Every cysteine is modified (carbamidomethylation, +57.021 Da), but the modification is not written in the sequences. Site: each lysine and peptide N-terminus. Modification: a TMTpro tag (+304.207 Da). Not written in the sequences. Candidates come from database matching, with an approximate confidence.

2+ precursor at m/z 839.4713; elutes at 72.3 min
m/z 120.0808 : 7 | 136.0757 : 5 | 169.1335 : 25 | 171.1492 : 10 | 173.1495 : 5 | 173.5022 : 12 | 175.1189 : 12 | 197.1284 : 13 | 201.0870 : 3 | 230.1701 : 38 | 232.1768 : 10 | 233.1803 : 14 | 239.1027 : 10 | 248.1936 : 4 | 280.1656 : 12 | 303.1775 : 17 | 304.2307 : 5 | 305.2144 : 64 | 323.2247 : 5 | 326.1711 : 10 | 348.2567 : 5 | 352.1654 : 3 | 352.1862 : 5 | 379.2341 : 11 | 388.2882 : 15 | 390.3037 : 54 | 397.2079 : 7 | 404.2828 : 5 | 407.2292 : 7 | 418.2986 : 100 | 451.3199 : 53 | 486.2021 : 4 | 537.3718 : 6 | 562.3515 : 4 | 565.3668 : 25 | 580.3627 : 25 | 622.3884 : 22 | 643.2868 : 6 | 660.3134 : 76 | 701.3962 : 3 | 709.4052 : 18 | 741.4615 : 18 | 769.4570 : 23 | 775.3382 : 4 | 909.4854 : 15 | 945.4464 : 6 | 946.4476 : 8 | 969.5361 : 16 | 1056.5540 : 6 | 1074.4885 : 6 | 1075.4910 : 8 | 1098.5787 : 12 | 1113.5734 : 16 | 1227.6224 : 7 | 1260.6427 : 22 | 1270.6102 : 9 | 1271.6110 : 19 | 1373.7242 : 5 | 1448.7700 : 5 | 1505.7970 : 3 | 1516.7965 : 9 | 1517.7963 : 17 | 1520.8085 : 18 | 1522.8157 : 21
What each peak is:
* 418.2986 = b1
* 305.2144 = whole tag
* 390.3037 = a1
* 451.3199 = y1
* 580.3627 = y2
* 565.3668 = b2
* 769.4570 = b4
* 1260.6427 = y8
* 622.3884 = b3
* 709.4052 = y3
* 741.4615 = a4
* 1113.5734 = y7
* 969.5361 = b6
* 909.4854 = y5
* 1098.5787 = b7
* 120.0808 = imm. F
* 1227.6224 = b8
* 1056.5540 = y6
* 537.3718 = a2
* 562.3515 = y2-H2O
* 352.1654 = int FGF
* 201.0870 = int AE
ID: IFGFAEEEK (very strong, 99%)
Calculated mass: 1676.9271 Da; Intensity explained: 52%; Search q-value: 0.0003; Organism: Rattus norvegicus; Observed mass: 1676.928 Da

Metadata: Sample: Rattus norvegicus. Sample conditions: material: whole brain. The protease used was trypsin. The peptide ions were fragmented by HCD; the mass spectrometer was Orbitrap Fusion.